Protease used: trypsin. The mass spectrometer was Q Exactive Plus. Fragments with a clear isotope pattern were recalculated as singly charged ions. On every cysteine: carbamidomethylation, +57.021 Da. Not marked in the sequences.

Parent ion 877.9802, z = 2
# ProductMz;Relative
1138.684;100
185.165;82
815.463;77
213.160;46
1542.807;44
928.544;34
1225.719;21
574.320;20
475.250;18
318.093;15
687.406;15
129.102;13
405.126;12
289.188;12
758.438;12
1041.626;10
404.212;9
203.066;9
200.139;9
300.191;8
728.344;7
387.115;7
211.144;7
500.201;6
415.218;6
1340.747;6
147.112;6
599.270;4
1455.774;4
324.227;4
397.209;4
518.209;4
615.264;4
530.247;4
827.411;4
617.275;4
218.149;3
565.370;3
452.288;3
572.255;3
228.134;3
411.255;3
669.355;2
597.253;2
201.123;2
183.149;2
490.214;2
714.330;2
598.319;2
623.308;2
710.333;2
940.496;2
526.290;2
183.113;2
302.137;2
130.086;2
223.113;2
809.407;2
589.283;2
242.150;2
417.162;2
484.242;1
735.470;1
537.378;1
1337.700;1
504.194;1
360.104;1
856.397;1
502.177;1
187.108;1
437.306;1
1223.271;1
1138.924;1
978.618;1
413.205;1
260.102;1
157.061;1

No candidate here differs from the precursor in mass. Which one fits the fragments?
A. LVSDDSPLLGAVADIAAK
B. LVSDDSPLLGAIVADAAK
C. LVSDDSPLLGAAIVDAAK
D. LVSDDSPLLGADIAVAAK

Best fit: B

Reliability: 99%
Annotation:
ion	m/z
y(12)	1138.684
a(2)	185.165
y(9)	815.463
b(2)	213.160
y(16)	1542.807
y(10)	928.544
y(13)	1225.719
y(6)	574.320
y(5)	475.250
internal SDD	318.093
y(7)	687.406
y(1)-H2O	129.102
internal SDDS	405.126
y(3)	289.188
y(8)	758.438
y(11)	1041.626
y(4)	404.212
internal SD	203.066
y(2)-H2O	200.139
b(3)	300.191
internal PL	211.144
b(4)	415.218
y(14)	1340.747
y(1)	147.112
b(6)-H2O	599.270
y(15)	1455.774
internal PLL	324.227
b(4)-H2O	397.209
b(5)	530.247
b(8)	827.411
b(6)	617.275
y(2)	218.149
internal PLLGAI	565.370
internal PLLGA	452.288
y(2)-NH3	201.123
internal PL-CO	183.149
b(7)	714.330
b(9)	940.496
internal VSD	302.137
y(1)-NH3	130.086
b(8)-H2O	809.407
a(6)	589.283
internal LGA	242.150
internal VSDD	417.162
internal VS	187.108
internal DSPL	413.205